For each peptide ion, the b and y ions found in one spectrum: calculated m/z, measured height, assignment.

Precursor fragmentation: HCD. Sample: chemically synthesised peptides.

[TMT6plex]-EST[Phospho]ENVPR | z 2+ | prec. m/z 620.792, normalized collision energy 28
175.119	12	y1+
272.172	100	y2+
359.213	14	b1+
371.240	26	y3+
446.245	5	b2+
485.283	33	y4+
614.326	61	y5+
627.259	6	b3+
756.301	6	b4+
870.344	15	b5+
969.413	37	b6+

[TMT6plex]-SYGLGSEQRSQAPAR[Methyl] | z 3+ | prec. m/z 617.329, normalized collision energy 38
179.116	11	y3++
189.135	51	y1+
260.172	1	y2+
317.202	17	b1+
357.224	19	y3+
400.230	4	y7++
428.262	17	y4+
464.260	100	y8++
480.266	9	b2+
528.781	2	y9++
537.287	24	b3+
556.320	11	y5+
572.297	2	y10++
600.808	8	y11++
604.317	30	b9++
643.352	30	y6+
647.833	4	b10++
650.371	19	b4+
657.350	3	y12++
685.860	15	y13++
707.393	20	b5+
711.862	14	b11++
747.381	28	b12++
767.392	16	y14++
794.425	14	b6+
795.907	7	b13++
831.426	19	b14++
923.467	24	b7+
1051.526	3	b8+

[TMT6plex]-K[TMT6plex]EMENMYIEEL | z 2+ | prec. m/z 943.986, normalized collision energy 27
132.102	4	y1+
261.145	3	y2+
390.187	3	y3+
503.271	2	y4+
545.802	9	b5++
587.428	3	b1+
611.322	37	b6++
692.854	100	b7++
716.471	3	b2+
749.396	90	b8++
813.917	100	b9++
847.511	2	b3+
878.439	85	b10++
976.554	3	b4+
1090.597	3	b5+
1221.637	6	b6+
1384.701	8	b7+
1497.785	5	b8+
1626.827	2	b9+

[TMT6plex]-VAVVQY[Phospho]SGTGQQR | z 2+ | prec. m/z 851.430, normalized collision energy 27
175.119	30	y1+
303.178	17	y2+
329.239	100	b1+
400.276	73	b2+
431.236	6	y3+
488.258	16	y4+
499.344	99	b3+
589.305	10	y5+
598.413	58	b4+
646.327	13	y6+
726.471	24	b5+
733.359	15	y7+
969.501	13	b6+
976.388	13	y8+
1056.533	7	b7+
1104.447	11	y9+
1113.554	4	b8+
1203.515	36	y10+
1214.602	7	b9+
1271.623	6	b10+
1302.584	16	y11+
1373.621	32	y12+
1399.682	6	b11+
1527.741	7	b12+

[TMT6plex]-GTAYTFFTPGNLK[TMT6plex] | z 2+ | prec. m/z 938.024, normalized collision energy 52
287.192	51	b1+
376.276	23	y1+
388.239	100	b2+
459.276	89	b3+
489.360	6	y2+
603.403	3	y3+
622.340	56	b4+
660.424	2	y4+
723.387	25	b5+
757.477	4	y5+
870.456	5	b6+

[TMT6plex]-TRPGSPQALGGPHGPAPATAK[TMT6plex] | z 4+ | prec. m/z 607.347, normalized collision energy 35
244.163	2	b2++
358.729	29	y5++
364.716	3	b5++
376.276	22	y1+
394.247	2	y6++
442.774	2	y7++
447.313	19	y2+
471.285	3	y8++
477.272	7	b7++
495.942	33	b13+++
512.790	18	b8++
514.949	51	b14+++
547.300	16	b15+++
548.361	31	y3+
566.988	1	y16+++
569.333	7	b9++
570.979	38	b16+++
597.843	12	b10++
619.398	18	y4+
626.354	100	b11++
627.009	5	b18+++
645.362	1	y12++
660.692	2	b19+++
674.880	11	b12++
716.450	93	y5+
728.425	2	b5+
737.422	2	y14++
743.410	28	b13++
771.921	14	b14++
787.488	13	y6+
820.447	2	b15++
849.978	1	y16++
855.966	6	b16++
884.540	15	y7+
941.562	15	y8+
1024.574	2	b8+
1137.658	2	b9+
1194.679	2	b10+
1251.701	9	b11+

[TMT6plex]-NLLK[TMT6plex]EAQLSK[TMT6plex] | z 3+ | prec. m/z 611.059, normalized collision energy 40
344.213	100	b1+
376.276	76	y1+
457.297	78	b2+
463.308	89	y2+
464.323	41	b4++
528.845	89	b5++
564.363	52	b6++
570.381	53	b3+
576.392	63	y3+
628.392	86	b7++
631.398	27	y7++
684.934	19	b8++
687.940	27	y8++
704.450	43	y4+
728.450	14	b9++
744.482	22	y9++
775.488	62	y5+
904.530	51	y6+
927.639	9	b4+
1056.682	13	b5+
1127.719	8	b6+
1255.777	11	b7+

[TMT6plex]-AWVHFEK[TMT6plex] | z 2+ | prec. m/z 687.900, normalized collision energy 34
301.207	27	b1+
376.276	100	y1+
395.226	8	y4++
444.761	1	y5++
487.287	31	b2+
505.318	13	y2+
537.800	4	y6++
586.355	28	b3+
652.387	24	y3+
723.414	14	b4+
789.446	26	y4+
870.482	4	b5+
888.514	9	y5+
1074.593	5	y6+

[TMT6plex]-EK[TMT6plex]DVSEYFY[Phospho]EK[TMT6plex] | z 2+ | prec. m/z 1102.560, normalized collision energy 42
359.213	22	b1+
376.276	71	y1+
505.318	23	y2+
573.824	16	b6++
655.356	9	b7++
716.471	17	b2+
748.348	13	y3+
831.498	100	b3+
895.416	10	y4+
930.566	20	b4+
1017.598	13	b5+
1058.480	10	y5+
1146.641	25	b6+
1309.704	12	b7+
1373.623	6	y8+
1456.772	6	b8+

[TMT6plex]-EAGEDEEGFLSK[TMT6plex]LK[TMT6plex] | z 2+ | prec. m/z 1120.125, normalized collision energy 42
359.213	100	b1+
376.276	60	y1+
430.250	33	b2+
487.271	21	b3+
489.360	27	y2+
616.314	25	b4+
625.915	5	y7++
731.341	78	b5+
846.618	13	y3+
860.383	24	b6+
875.949	6	b12++
933.650	25	y4+
989.426	18	b7+
1046.448	22	b8+
1046.734	10	y5+
1193.516	12	b9+
1250.824	6	y7+
1306.600	4	b10+

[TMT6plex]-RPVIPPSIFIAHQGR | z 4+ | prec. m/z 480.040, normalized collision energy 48
175.119	30	y1+
193.639	3	b1++
232.140	29	y2+
242.166	1	b2++
249.133	18	y4++
284.651	2	y5++
291.700	18	b3++
348.242	71	b4++
360.199	38	y3+
386.271	21	b1+
396.768	100	b5++
445.295	37	b6++
483.324	2	b2+
488.811	82	b7++
497.258	30	y4+
545.353	12	b8++
568.295	48	y5+
582.393	16	b3+
618.887	2	b9++
681.379	16	y6+
695.477	32	b4+
792.529	2	b5+
828.448	8	y7+
976.614	24	b7+
1089.698	3	b8+

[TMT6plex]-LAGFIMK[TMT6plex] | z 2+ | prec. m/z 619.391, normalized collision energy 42
343.254	99	b1+
376.276	100	y1+
414.291	48	b2+
471.313	61	b3+
507.316	78	y2+
618.381	91	b4+
620.400	34	y3+
731.465	41	b5+
767.469	11	y4+
824.490	30	y5+
862.506	12	b6+
895.527	41	y6+

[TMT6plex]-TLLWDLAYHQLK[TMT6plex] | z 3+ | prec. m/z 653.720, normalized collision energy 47
331.218	41	b1+
376.276	71	y1+
377.742	8	y4++
444.302	70	b2+
489.360	63	y2+
557.386	77	b3+
617.418	38	y3+
743.465	11	b4+
754.477	12	y4+
858.492	100	b5+
917.541	2	y5+
971.576	16	b6+
1042.613	11	b7+
1205.677	1	b8+